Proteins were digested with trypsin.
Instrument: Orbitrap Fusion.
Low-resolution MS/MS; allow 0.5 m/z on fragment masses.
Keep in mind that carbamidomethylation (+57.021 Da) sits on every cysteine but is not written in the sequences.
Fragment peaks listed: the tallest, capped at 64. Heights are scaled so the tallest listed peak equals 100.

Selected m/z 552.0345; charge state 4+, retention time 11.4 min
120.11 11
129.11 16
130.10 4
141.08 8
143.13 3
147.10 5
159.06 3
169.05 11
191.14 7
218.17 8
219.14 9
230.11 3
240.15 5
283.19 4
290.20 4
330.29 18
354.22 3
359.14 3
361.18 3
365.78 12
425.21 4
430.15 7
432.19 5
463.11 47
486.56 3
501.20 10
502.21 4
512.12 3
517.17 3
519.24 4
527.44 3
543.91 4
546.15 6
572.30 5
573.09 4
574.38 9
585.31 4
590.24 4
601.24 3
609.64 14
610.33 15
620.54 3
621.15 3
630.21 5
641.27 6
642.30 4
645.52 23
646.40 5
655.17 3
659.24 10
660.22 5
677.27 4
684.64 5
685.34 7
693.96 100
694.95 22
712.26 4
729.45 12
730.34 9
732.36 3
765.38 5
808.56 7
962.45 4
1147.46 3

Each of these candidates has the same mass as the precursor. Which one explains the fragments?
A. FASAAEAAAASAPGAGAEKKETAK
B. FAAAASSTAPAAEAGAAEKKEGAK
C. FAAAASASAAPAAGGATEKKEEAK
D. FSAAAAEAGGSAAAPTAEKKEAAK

The answer is C. Matches among the b and y ions: 6 for A, 12 for B, 25 for C and 6 for D.

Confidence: 0.99
Fragment annotation: 147.10 is y1 | 218.17 is y2 | 732.36 is y6 | 962.45 is y8 | 1147.46 is y11 | 574.38 is y11 2+ | 645.52 is y13 2+ | 693.96 is y14 2+ | 463.11 is y14 3+ | 729.45 is y15 2+ | 808.56 is y17 2+ | 219.14 is b2 | 290.20 is b3 | 361.18 is b4 | 432.19 is b5 | 519.24 is b6 | 590.24 is b7 | 677.27 is b8 | 129.11 is y1-H2O | 501.20 is b6-H2O | 572.30 is b7-H2O | 659.24 is b8-H2O | 191.14 is a2 | 330.29 is y3-NH3 or b8-H2O 2+ | 609.64 is y12 2+ or y20-H2O 3+ | 120.11 is Imm-F | 502.21 is b6-H2O isotope | 660.22 is b8-H2O isotope